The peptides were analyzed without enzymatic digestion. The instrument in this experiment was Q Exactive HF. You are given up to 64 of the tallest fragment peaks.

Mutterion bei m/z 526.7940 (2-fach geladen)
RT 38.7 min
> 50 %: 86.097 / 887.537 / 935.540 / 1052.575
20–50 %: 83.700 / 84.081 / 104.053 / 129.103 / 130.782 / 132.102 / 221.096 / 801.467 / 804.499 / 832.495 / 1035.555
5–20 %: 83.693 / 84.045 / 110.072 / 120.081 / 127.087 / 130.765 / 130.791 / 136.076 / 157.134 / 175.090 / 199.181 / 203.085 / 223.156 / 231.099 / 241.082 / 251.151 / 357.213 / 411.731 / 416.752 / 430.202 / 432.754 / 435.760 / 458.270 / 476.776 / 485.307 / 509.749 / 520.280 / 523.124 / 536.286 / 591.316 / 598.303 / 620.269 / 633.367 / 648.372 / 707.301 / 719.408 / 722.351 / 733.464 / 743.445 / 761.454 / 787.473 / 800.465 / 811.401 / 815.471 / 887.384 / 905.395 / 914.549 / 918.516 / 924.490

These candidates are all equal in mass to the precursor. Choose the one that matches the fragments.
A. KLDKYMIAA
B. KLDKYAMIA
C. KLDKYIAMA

Answer: C

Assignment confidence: confident
Annotation: y2 +MA = 221.096; y7 = 811.401; y8 +L = 924.490; b3 +KLD = 357.213; b4 +K = 485.307; b5 +Y = 648.372; b6 +I = 761.454; b7 +A = 832.495; b7++ = 416.752; y2-H2O = 203.085; b6-H2O = 743.445; b7-NH3 = 815.471; a6 = 733.464; a7 = 804.499; precursor = 1052.575; internal-LDKY = 520.280; immonium K-NH3 = 84.081; immonium L/I = 86.097; immonium M = 104.053; immonium Y = 136.076